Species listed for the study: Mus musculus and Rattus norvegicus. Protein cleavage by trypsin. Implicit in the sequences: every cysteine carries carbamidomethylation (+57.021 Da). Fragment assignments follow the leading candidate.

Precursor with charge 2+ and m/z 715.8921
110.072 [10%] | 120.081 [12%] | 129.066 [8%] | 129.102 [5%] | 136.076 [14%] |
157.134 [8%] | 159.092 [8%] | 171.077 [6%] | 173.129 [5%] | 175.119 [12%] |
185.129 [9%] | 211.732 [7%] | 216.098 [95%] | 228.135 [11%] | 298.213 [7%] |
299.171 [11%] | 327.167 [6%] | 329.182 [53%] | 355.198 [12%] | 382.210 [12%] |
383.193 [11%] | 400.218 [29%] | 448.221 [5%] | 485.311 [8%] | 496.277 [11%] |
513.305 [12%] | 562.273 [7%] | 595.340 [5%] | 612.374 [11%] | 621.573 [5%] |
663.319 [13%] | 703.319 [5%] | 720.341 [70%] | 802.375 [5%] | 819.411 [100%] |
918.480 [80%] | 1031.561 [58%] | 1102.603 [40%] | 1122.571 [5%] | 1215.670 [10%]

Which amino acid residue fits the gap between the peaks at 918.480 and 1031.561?
Between the peaks lies a gap of 113.081, matching leucine or isoleucine (L/I), for which the residue mass is 113.084.

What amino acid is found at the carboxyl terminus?
R, that is, arginine.

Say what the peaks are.
175.119,y1
562.273,y4
663.319,y5
720.341,y6
819.411,y7
918.480,y8
1031.561,y9
1102.603,y10
1215.670,y11
216.098,b2
329.182,b3
400.218,b4
513.305,b5
612.374,b6
703.319,y6-NH3
802.375,y7-NH3
382.210,b4-H2O
383.193,b4-NH3
496.277,b5-NH3
595.340,b6-NH3
485.311,a5
157.134,int. LA-CO
185.129,int. LA
228.135,int. NL
298.213,int. LAL
299.171,int. NLA
159.092,immonium W

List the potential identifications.
1. TNLALVVGTNSWR [99%]

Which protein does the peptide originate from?
Sodium/calcium exchanger 1 (Slc8a1, P70414, Mus musculus), residues 730 to 742; the same sequence is also encoded elsewhere (other genes: 1).

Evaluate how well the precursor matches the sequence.
Error +1.3 ppm vs. calculated m/z 715.8912.

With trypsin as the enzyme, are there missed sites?
No.